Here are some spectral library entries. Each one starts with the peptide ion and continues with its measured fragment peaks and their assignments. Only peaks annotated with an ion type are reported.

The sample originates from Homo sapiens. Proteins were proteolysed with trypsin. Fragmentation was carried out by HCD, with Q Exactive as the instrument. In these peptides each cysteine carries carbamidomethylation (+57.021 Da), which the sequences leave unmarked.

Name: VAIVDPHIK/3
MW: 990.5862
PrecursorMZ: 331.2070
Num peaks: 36
70.066 185 P immonium
72.082 999 V immonium
74.061 19 y1^2
84.082 96 K-NH3 immonium
86.097 749 L/I immonium
88.041 57 D immonium
110.073 65 H immonium
129.104 99 y1-H2O
130.088 49 y1-NH3
143.120 208 a2
147.115 91 y1
157.136 380 int AI-CO
171.115 146 b2
185.130 136 int AI
185.167 153 int IV-CO
186.168 14 int IV-CO 13C
187.111 127 int VD-CO
199.136 13 y3^2
213.162 52 int IV
215.105 50 int VD
223.159 30 int HI-CO
235.122 184 int PH
247.661 233 y4^2
251.153 61 int HI
260.200 51 y2
284.200 37 b3
328.190 27 int IVD
348.209 43 int PHI
350.147 19 int DPH
354.710 14 y6^2
397.260 107 y3
399.230 13 int AIVD
449.218 31 int VDPH
494.314 401 y4
609.343 78 y5
708.412 127 y6
Match probability: 0.99

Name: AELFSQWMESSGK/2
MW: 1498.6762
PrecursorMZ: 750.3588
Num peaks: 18
104.054 618 M immonium
120.082 762 F immonium
129.103 716 y1-H2O
130.088 205 y1-NH3
147.114 427 y1
159.094 348 W immonium
173.095 352 a2
201.087 999 b2
204.138 127 y2
314.180 469 b3
378.203 296 y4
507.242 268 y5
638.294 421 y6
676.321 115 b6
824.376 409 y7
1039.461 870 y9
1186.531 577 y10
1299.610 180 y11
Match probability: 0.99

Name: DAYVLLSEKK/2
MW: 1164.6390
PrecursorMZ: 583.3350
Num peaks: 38
84.046 32 E-H2O immonium
84.082 85 K-NH3 immonium
86.097 321 L/I immonium
88.040 26 a1
102.056 36 E immonium
129.104 249 y1-H2O
130.088 53 y1-NH3
136.077 999 Y immonium
147.114 134 y1
159.078 235 a2
187.074 180 b2
201.125 29 int LS
227.180 21 int LL
240.138 52 int EK-H2O
257.199 20 y2-H2O
258.148 24 int EK
263.143 76 int YV
275.211 134 y2
322.143 25 a3
350.139 406 b3
376.229 23 int YVL
386.238 17 y3-H2O
404.252 36 y3
408.766 21 y7^2
421.213 28 a4
431.206 19 b4-H2O
449.209 136 b4
490.300 79 y8^2
491.288 175 y4
525.816 26 y9^2
534.297 23 a5
562.297 40 b5
586.359 20 y5-H2O
604.376 234 y5
699.458 24 y6-H2O
717.458 519 y6
816.532 323 y7
979.602 134 y8
Match probability: 0.99